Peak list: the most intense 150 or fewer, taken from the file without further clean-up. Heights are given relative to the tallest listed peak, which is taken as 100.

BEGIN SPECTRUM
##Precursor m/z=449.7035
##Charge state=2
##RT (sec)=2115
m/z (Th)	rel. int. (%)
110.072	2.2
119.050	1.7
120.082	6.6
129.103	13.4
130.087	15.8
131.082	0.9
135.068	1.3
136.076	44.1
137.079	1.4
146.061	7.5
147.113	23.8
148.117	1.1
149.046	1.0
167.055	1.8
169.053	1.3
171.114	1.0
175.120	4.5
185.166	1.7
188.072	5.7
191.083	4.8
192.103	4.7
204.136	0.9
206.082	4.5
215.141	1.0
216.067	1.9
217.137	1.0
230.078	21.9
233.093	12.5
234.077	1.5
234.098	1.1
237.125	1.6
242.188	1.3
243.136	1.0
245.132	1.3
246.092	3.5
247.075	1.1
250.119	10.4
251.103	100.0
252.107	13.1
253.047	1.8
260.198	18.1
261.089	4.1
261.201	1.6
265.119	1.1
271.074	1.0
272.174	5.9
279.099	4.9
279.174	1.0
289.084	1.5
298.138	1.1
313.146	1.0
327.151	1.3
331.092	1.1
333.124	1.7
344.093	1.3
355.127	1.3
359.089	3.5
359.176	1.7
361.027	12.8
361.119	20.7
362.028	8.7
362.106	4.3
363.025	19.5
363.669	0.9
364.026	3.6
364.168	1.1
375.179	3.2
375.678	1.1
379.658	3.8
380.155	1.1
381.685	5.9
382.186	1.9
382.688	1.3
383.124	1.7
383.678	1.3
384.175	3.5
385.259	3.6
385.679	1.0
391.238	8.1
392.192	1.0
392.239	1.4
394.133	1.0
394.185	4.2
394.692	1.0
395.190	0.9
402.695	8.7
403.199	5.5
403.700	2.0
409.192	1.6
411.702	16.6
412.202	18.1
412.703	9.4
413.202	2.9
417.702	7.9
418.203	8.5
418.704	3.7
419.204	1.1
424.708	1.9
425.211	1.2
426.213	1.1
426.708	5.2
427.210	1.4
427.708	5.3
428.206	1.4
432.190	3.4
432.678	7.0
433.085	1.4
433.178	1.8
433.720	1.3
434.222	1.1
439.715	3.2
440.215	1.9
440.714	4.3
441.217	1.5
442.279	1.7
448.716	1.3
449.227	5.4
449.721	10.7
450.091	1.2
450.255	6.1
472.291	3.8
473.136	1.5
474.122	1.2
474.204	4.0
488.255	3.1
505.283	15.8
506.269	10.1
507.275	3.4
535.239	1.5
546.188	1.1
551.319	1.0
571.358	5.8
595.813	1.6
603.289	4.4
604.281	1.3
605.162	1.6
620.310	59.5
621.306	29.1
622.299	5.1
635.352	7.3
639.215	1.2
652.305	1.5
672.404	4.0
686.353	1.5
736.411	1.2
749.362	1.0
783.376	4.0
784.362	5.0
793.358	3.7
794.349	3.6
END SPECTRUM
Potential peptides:
1. N[Deamidated]YDNMLK | almost certain, 99%
Modifications: deamidation on N1
Error: +2.5 ppm
Matched intensity: 47%
Cleavages seen: 6 of 6
Protein: Synaptonemal complex central element protein 3 (SYCE3, A1L190)
Order not shown by the fragments: none
What each peak is: y(1)-18 (129.103) | y(1)-17 (130.087) | immonium Y (136.076) | immonium Y isotope (137.079) | y(1) (147.113) | y(1) isotope (148.117) | int. ML-28 (217.137) | int. DN (230.078) | y(2)-18 (242.188) | int. ML (245.132) | int. NM (246.092) | a(2) (251.103) | a(2) isotope (252.107) | y(2) (260.198) | b(2)-18 (261.089) | y(2) isotope (261.201) | b(2) (279.099) | int. NML (359.176) | int. DNM (361.119) | y(6)-17^2+ (383.678) | y(3) (391.238) | y(6)^2+ (392.192) | y(3) isotope (392.239) | int. DNML (474.204) | y(4)-17 (488.255) | y(4) (505.283) | y(5)-17 (603.289) | y(5) (620.310) | b(5) (639.215) | y(6) (783.376)

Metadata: The sample comes from Homo sapiens. Enzyme: trypsin. Fragmentation mode: HCD.